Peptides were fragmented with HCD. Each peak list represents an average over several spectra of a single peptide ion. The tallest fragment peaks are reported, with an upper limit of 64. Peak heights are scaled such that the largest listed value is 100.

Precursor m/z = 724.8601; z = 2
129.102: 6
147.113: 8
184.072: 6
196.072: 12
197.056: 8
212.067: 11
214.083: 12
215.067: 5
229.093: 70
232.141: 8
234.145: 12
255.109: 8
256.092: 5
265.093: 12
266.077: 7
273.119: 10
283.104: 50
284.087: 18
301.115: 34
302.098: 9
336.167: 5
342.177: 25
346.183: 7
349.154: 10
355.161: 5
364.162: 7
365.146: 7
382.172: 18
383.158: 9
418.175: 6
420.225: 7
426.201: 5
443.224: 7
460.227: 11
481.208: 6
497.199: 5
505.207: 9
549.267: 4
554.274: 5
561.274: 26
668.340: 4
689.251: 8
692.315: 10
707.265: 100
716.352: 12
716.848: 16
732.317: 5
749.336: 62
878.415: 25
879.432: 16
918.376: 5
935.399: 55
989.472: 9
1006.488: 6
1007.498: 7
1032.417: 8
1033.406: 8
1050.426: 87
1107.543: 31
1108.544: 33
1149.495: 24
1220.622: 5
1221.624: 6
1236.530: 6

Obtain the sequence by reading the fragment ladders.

The precursor, m/z 724.8601 with charge state 2+, has neutral mass 1447.706 Da.

Reading the y ions from the C-terminus, with water plus a proton (19.018) as the start:
y1 147.113: +128.095 = K
y2 234.145: +87.032 = S
y3 420.225: +186.080 = W
y4 549.267: +129.042 = E
y(n) 1006.488: +457.221 = a gap of unknown composition
y(n) 1107.543: +101.055 = T
y(n) 1220.622: +113.079 = L/I
What is left from the last y ion to MH+: 228.09 = possibly M + P, or N + N (order not shown)

b-ion series, N-terminus onward, starting at 1.007 (a proton):
b2 229.093: +228.086 = possibly M + P, or N + N (order not shown)
b3 342.177: +113.084 = L/I
b4 443.224: +101.047 = T

The steps fix <228.086>LT<457.221>EWSK, where a mass stands for residues that they leave open. Read L as L or I.

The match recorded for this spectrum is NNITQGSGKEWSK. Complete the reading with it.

- NN: calculated 228.086, observed 228.086
- QGSGK: calculated 457.228, observed 457.221
Peptide mass: 1447.706 Da (calculated).

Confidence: 99%
Ion assignments:
129.10: y1-H2O
147.11: y1
212.07: b2-NH3
229.09: b2
234.15: y2
255.11: internal QGS-H2O
273.12: internal QGS
342.18: b3
420.23: y3
426.20: b4-NH3
443.22: b4
549.27: y4
554.27: y10²⁺
716.35: precursor-NH3²⁺
716.85: precursor-NH3²⁺ iso1
989.47: y9-NH3
1006.49: y9
1107.54: y10
1108.54: y10 iso1
1220.62: y11
1221.62: y11 iso1